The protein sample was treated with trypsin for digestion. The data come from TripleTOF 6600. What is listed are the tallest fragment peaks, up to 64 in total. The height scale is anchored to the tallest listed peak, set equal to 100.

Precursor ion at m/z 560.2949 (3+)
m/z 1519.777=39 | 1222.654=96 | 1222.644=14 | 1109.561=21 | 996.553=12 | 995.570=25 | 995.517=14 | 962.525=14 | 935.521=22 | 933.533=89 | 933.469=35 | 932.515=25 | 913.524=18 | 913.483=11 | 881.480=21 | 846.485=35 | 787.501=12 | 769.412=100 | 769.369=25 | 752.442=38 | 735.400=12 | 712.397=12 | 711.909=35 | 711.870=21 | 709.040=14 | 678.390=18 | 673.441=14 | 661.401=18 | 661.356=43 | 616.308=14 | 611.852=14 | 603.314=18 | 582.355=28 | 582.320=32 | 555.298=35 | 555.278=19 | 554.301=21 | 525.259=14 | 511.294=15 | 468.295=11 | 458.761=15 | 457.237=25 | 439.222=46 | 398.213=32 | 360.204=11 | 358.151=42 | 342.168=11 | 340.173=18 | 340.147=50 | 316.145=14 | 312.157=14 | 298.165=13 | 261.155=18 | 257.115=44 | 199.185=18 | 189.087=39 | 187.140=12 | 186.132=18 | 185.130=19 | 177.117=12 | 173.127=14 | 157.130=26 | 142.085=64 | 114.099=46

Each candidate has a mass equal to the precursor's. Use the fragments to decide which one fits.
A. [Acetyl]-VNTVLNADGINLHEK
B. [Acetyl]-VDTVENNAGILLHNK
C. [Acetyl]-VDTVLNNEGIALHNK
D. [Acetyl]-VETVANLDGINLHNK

C: [Acetyl]-VDTVLNNEGIALHNK. b and y ion matches: 2 for A, 9 for B, 14 for C and 5 for D.

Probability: 99%
Matched peaks:
y2 261.16
y3 398.21
y4 511.29
y7 752.44
y8 881.48
y9 995.52
y10 1109.56
y10++ 555.30
y11 1222.65
y12++ 661.36
y14++ 769.41
b1 142.09
b2 257.12
b4 457.24
y6-NH3 678.39
y11-NH3++ 603.31
y14-H2O 1519.78
b3-H2O 340.15
b4-H2O 439.22
prec-H2O+++ 554.30